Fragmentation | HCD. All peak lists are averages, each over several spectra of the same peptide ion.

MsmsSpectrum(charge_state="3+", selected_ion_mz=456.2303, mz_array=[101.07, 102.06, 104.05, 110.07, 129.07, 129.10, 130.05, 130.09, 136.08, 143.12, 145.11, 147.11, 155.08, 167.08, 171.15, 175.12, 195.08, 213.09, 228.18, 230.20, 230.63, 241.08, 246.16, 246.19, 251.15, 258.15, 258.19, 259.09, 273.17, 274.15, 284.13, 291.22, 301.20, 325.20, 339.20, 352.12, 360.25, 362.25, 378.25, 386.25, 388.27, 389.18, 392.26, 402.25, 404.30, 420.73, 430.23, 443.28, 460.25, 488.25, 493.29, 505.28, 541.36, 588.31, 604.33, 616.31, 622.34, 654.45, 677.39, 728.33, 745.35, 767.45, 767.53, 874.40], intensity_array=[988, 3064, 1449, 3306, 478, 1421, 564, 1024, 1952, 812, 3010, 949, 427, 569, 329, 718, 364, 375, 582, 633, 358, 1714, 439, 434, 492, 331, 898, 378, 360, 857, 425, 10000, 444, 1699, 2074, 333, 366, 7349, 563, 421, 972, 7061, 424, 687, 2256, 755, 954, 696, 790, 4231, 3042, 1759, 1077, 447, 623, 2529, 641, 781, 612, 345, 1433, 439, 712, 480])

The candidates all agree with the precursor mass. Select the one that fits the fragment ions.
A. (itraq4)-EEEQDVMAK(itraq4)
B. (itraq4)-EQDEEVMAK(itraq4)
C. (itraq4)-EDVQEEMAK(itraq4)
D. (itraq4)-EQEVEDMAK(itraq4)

Answer: C
Matched b and y ions: 5 for A, 5 for B, 10 for C and 5 for D.

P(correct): 99%
Explained peaks:
291.22: y1
362.25: y2
389.18: b2
488.25: b3
102.06: Imm-E
493.29: y3
145.11: cleaved tag
616.31: b4
241.08: EE-H2O internal
104.05: Imm-M
745.35: b5
101.07: Imm-Q
274.15: b1
460.25: a3
622.34: y4
604.33: y4-H2O
874.40: b6
588.31: a4
246.16: a1
259.09: EE internal
728.33: b5-NH3